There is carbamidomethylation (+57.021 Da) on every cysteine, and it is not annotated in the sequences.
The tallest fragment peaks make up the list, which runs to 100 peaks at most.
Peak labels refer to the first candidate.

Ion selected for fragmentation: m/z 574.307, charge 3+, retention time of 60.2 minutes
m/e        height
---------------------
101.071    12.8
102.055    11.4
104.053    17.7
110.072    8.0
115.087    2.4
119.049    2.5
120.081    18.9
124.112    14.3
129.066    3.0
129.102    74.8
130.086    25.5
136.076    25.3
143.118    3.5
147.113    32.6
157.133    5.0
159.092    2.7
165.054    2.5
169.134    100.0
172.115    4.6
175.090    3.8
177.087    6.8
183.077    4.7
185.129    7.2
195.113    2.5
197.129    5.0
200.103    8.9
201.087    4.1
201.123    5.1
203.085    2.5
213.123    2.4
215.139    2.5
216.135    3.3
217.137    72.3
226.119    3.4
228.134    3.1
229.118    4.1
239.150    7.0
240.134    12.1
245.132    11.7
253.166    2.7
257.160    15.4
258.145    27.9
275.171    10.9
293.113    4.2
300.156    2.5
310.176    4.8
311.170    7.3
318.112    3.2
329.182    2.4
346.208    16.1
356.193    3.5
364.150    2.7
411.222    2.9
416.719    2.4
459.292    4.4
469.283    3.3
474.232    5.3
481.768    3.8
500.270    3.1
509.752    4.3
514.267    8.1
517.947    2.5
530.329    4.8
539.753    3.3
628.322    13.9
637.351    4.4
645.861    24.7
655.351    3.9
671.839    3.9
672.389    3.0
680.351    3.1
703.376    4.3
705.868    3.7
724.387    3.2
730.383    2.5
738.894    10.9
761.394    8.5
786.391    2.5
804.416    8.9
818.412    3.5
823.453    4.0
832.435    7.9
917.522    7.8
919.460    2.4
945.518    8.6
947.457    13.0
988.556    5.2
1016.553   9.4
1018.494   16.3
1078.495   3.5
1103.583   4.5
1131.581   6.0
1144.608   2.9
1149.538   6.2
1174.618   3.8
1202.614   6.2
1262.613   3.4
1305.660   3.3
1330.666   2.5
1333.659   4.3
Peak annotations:
y1	147.11
y2	275.17
y3	346.21
y4	459.29
y5	530.33
y11^2	645.86
y12^2	703.38
y13^2	738.89
y14^2	804.42
b2	245.13
b11	1262.61
y1-H2O	129.10
y1-NH3	130.09
y2-H2O	257.16
y2-NH3	258.15
y3-NH3	329.18
y11-NH3^2	637.35
y13-NH3^2	730.38
a2	217.14
int. ADI	300.16
int. MAD	318.11
int. YEA	364.15
Imm-Q	101.07
Imm-E	102.06
Imm-M	104.05
Imm-Y	136.08
Best candidate: IMADIRAQYEALAQK
How sure: confident, 99%
Other contenders: none found
Chemical formula: C75H125N21O23S | Matched intensity: 47% | Cleavages seen: 9 of 14 | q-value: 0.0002 | Observed mass: 1719.899 Da | Stretches of unproven order: I5-E10

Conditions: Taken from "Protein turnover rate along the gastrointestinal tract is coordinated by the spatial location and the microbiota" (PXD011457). Species: Mus musculus. Conditions of this sample: fraction: SAX fraction pH 3. Digestion enzyme: trypsin. The technique used to fragment the peptides was HCD.